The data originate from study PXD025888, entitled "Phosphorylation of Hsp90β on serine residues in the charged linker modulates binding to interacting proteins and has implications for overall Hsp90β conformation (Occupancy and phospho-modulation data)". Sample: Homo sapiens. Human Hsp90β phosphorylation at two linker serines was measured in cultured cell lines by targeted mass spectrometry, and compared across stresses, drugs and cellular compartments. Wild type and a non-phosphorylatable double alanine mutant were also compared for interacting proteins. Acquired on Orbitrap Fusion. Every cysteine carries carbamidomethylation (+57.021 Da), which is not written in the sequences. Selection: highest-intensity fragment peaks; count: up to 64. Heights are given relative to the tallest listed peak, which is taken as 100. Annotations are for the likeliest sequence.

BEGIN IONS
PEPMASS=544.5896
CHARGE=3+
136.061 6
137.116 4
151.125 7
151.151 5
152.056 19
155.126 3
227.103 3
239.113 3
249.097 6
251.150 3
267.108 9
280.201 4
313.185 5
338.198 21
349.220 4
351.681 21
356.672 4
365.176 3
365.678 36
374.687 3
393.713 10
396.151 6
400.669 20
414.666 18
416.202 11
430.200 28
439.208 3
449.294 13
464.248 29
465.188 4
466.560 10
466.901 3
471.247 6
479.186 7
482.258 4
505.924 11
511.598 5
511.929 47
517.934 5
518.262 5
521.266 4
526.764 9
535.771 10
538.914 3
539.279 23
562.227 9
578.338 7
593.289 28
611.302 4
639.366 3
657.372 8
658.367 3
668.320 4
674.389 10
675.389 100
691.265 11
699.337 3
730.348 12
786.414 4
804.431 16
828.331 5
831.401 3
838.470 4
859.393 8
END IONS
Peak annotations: 675.389 -> y(5); 511.929 -> precursor-H3PO4+++; 365.678 -> b(6)-H3PO4++; 464.248 -> b(4)-H3PO4; 430.200 -> b(7)-H3PO4++; 593.289 -> y(9)++; 338.198 -> y(5)++; 414.666 -> b(6)++; 804.431 -> y(6); 449.294 -> y(3); 730.348 -> b(6)-H3PO4; 691.265 -> b(5); 535.771 -> y(8)++; 393.713 -> y(6)-H2O++; 267.108 -> int. EH; 562.227 -> b(4); 526.764 -> y(8)-H2O++; 859.393 -> b(7)-H3PO4; 657.372 -> y(5)-H2O; 479.186 -> b(7)++; 578.338 -> y(4); 249.097 -> int. EH-H2O; 471.247 -> y(7)++; 396.151 -> int. EHE; 828.331 -> b(6); 349.220 -> b(3)-H3PO4; 280.201 -> b(2); 137.116 -> y(1)-H2O; 786.414 -> y(6)-H2O; 521.266 -> int. PEQR(+10.01); 155.126 -> y(1); 538.914 -> precursor-NH3+++; 227.103 -> int. EP; 239.113 -> int. EH-CO; 658.367 -> y(5)-NH3
Assignment: R(+10.01)LS(+79.97)DEHEPEQR(+10.01)K(+8.01)
Confidence in the match: 99%
Next best: none found
Modified residues: a heavy SILAC label on R1, phosphorylation on S3, a heavy SILAC label on R11 and a heavy SILAC label on K12 | Molecular formula: C44[13C]18H103N12[15N]10O26P | Mass error: +0.7 ppm | Intensity explained: 70% | Bond coverage: 9 of 11 | Precursor neutral mass: 1630.747 Da | Stretches of unproven order: R1-L2, Q10-R11